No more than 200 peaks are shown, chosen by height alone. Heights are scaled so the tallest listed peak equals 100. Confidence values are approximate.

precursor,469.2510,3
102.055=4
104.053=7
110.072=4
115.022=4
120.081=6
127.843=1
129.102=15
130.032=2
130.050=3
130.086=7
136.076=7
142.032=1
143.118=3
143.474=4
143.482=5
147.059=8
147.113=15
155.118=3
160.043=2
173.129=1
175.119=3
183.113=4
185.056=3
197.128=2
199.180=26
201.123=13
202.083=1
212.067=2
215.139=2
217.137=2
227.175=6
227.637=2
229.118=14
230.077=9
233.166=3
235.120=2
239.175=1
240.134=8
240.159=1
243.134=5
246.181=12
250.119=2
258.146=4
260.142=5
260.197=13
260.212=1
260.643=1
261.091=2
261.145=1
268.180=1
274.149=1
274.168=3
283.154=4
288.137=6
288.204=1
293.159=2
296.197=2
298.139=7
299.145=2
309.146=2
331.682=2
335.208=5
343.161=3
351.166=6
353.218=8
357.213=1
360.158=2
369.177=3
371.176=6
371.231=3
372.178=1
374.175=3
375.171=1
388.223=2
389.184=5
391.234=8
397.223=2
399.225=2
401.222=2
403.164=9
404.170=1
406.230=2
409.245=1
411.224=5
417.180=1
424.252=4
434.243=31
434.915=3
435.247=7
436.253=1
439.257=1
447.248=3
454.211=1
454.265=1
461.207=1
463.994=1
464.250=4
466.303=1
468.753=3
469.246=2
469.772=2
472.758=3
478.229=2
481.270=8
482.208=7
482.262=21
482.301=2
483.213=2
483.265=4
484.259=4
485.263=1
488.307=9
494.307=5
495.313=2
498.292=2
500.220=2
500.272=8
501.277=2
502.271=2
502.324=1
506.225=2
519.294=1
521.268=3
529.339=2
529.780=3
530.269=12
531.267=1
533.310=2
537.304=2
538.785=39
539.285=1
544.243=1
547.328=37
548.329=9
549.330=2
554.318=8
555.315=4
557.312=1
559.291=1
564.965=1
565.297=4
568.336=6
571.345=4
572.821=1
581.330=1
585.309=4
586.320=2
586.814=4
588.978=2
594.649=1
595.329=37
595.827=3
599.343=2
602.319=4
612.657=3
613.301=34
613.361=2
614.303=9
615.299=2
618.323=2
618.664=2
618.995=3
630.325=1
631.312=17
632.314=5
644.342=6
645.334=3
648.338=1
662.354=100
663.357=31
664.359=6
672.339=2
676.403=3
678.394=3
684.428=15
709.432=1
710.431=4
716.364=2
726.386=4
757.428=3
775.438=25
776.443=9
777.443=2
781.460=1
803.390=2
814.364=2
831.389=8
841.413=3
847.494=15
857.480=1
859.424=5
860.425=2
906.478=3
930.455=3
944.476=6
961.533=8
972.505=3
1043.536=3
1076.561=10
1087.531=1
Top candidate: EKIEMLDLC(pam)LK
Conf.: fairly high
Explained intensity: 49%
Cleavages seen: 9 of 10
Protein's organism: Caenorhabditis elegans
Measured neutral mass: 1404.731 Da
Residues whose order the peaks leave open: E1-K2
Annotated peaks: 102.06 a1 | 104.05 imm(M) | 129.10 y1-H2O | 130.09 y1-NH3 | 147.11 y1 | 201.12 int. LD-CO | 215.14 int. IE-CO | 229.12 int. LD | 240.13 b2-H2O | 243.13 int. IE | 258.15 b2 | 260.14 int. LC(pam)-CO | 260.20 y2 | 261.09 int. EM | 274.17 y4^2 | 288.14 int. LC(pam) | 331.68 y5^2 | 353.22 b3-H2O | 360.16 int. MLD | 371.23 b3 | 374.18 int. IEM | 388.22 y6^2 | 401.22 int. LC(pam)L | 403.16 int. DLC(pam) | 404.17 int. DLC(pam) 13C | 434.24 y3 | 435.25 y3 13C | 436.25 y3 13C2 | 482.26 b4-H2O | 483.27 b4-H2O 13C | 500.27 b4 | 501.28 b4 13C | 502.27 int. KIEM | 547.33 y4 | 548.33 y4 13C | 549.33 y4 13C2 | 613.30 b5-H2O | 614.30 b5-H2O 13C | 630.33 b10^2 | 631.31 b5 | 632.31 b5 13C | 644.34 y5-H2O | 645.33 y5-NH3 | 662.35 y5 | 663.36 y5 13C | 664.36 y5 13C2 | 726.39 b6-H2O | 757.43 y6-H2O | 775.44 y6 | 776.44 y6 13C | 777.44 y6 13C2 | 841.41 b7-H2O | 859.42 b7 | 860.43 b7 13C | 906.48 y7 | 972.51 b8

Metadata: The sample comes from Caenorhabditis elegans. Enzyme used for proteolysis: trypsin. What were the spectra measured on? Orbitrap Ascend.